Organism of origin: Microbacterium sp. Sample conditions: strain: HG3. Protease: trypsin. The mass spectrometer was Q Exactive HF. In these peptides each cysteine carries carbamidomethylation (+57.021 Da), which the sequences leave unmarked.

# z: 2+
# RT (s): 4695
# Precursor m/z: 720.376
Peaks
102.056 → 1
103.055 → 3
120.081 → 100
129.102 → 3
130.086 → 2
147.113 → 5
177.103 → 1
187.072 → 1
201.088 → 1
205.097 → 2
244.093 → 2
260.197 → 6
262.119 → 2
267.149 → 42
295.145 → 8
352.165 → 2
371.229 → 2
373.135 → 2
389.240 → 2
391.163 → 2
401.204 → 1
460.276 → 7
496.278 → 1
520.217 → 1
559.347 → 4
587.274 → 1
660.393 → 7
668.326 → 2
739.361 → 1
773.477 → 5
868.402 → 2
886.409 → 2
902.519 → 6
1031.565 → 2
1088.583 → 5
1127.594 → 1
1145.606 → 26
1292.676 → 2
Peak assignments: y1 +K at 147.11, y2 +I at 260.20, y3 +E at 389.24, y4 +A at 460.28, y5 +V at 559.35, y6 +T at 660.39, y7 +L at 773.48, y8 +E at 902.52, y9 +E at 1031.57, y10 +G at 1088.58, y11 +G at 1145.61, y12 +F at 1292.68, b2 +FF at 295.15, b3 +G at 352.17, y1-H2O at 129.10, y1-NH3 at 130.09, y3-H2O at 371.23, y11-H2O at 1127.59, b5-H2O at 520.22, a2 at 267.15, internal FG-CO at 177.10, internal GE at 187.07, internal AE at 201.09, internal FG at 205.10, internal GGE at 244.09, internal FGG at 262.12, internal GGEE at 373.14, internal FGGE at 391.16, internal TVAE at 401.20, imm E at 102.06, imm F at 120.08
Plausible peptides:
1. FFGGEELTVAEIK, 99%
Theoretical neutral mass: 1438.7344 Da
Bonds covered: 12 of 12
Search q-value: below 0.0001